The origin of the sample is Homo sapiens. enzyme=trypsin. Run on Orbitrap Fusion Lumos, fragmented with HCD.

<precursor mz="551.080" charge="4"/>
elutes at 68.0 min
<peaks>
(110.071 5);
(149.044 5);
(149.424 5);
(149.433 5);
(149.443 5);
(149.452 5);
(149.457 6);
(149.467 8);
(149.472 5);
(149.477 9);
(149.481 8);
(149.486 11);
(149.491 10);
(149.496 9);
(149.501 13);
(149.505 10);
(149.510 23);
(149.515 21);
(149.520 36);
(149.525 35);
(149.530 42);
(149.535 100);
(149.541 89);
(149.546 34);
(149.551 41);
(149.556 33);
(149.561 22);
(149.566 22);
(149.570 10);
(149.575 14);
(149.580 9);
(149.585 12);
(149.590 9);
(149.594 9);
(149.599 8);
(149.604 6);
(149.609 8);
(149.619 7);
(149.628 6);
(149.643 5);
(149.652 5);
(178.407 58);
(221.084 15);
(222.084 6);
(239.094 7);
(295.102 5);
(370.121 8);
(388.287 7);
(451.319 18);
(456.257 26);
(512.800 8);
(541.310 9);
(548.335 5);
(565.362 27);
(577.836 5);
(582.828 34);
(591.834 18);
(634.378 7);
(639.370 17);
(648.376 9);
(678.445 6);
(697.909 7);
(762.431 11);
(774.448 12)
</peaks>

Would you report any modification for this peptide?
Yes. What should be reported: a TMTpro tag on the N-terminus, carbamidomethylation on C1 and a TMTpro tag on K14.

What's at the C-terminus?
Lysine (K).

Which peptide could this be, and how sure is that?
[TMTpro]-C[Carbamidomethyl]LPVHIGTLVELNK[TMTpro]
Confidence in the match: 0.99

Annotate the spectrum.
110.07 [imm. H] | 451.32 [y1] | 456.26 [b5 2+] | 512.80 [b6 2+] | 541.31 [b7 2+] | 548.34 [y2-NH3] | 565.36 [y2] | 582.83 [b8-H2O 2+] | 591.83 [b8 2+] | 639.37 [b9-H2O 2+] | 648.38 [b9 2+] | 678.45 [y3] | 697.91 [b10 2+] | 762.43 [b11 2+] | 774.45 [b4]